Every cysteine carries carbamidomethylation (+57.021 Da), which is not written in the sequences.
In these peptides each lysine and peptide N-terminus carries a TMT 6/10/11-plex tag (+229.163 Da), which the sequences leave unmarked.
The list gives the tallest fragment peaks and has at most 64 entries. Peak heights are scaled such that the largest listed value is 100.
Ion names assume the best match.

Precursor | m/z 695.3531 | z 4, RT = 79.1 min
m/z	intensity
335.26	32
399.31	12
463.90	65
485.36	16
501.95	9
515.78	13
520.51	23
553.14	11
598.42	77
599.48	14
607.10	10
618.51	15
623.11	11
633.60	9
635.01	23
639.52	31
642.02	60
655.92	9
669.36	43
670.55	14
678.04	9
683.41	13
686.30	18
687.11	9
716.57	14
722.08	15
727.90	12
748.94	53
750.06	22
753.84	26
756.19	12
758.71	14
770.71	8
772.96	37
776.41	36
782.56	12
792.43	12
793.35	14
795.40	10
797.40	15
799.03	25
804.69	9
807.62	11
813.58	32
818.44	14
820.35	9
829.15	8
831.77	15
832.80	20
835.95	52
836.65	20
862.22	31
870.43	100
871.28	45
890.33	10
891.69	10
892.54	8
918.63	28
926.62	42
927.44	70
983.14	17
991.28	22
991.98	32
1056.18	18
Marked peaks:
635.01	y10++
748.94	y12++ +LD
813.58	y13++ +E
870.43	y14++ +N
485.36	b3 +IAA
598.42	b4 +I
669.36	b5 +A
797.40	b6 +Q
926.62	b7 +E
756.19	b12++
599.48	b4 isotope
670.55	b5 isotope
Peptide call: IAAIAQELNELDYYDSHNVNTR (0.90)
PTMs: only the fixed ones | Molecular formula: C118[13C]4H189N32[15N]O41 | Precursor mass error: +0.3 ppm | Intensity explained: 29% | Backbone bonds with an ion: 9 of 21 | Precursor neutral mass: 2777.383 Da | Cleavage: one end was not made by the enzyme

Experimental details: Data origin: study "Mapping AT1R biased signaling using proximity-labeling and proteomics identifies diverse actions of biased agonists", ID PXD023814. Sample source (organism): Homo sapiens. Protease: trypsin. Dissociation method: CID. MS2 resolution: low (0.5 m/z tolerance).